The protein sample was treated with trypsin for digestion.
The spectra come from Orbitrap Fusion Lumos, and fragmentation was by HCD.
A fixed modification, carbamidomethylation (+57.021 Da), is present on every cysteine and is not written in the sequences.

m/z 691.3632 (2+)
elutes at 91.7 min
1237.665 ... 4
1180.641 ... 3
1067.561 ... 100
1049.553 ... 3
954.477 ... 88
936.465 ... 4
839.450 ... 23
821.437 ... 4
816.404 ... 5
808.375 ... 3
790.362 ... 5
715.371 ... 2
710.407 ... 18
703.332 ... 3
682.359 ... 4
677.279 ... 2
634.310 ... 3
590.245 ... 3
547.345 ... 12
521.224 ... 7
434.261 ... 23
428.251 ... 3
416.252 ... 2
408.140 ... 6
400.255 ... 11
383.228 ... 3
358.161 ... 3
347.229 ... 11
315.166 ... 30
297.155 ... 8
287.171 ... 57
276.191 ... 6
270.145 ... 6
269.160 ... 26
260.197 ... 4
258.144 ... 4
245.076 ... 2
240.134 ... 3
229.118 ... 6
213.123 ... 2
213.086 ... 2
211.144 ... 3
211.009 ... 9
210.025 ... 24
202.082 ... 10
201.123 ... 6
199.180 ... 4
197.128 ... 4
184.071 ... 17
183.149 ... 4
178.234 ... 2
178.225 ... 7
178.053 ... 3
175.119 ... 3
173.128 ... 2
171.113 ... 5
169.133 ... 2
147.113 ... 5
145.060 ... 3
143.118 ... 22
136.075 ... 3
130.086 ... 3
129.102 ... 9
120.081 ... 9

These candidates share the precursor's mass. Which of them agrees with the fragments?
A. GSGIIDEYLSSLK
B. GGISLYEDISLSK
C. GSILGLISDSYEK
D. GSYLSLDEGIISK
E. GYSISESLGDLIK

A, sequence GSGIIDEYLSSLK.

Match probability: 99%
Fragment ions: 129.102 y1-H2O+; 130.086 y1-NH3+; 136.075 imm. Y; 143.118 GI-CO internal; 145.060 b2+; 147.113 y1+; 171.113 GI internal; 173.128 LS-CO internal; 184.071 b3-H2O+; 201.123 LS internal; 202.082 b3+; 229.118 ID internal; 240.134 SGI-H2O internal; 245.076 DE internal; 258.144 SGI internal; 260.197 y2+; 287.171 a4+; 297.155 b4-H2O+; 315.166 b4+; 347.229 y3+; 358.161 IDE internal; 400.255 a5+; 408.140 DEY internal; 416.252 y4-H2O+; 428.251 b5+; 434.261 y4+; 521.224 IDEY internal; 547.345 y5+; 682.359 precursor-H2O++; 710.407 y6+; 821.437 y7-H2O+; 839.450 y7+; 936.465 y8-H2O+; 954.477 y8+; 1049.553 y9-H2O+; 1067.561 y9+; 1180.641 y10+; 1237.665 y11+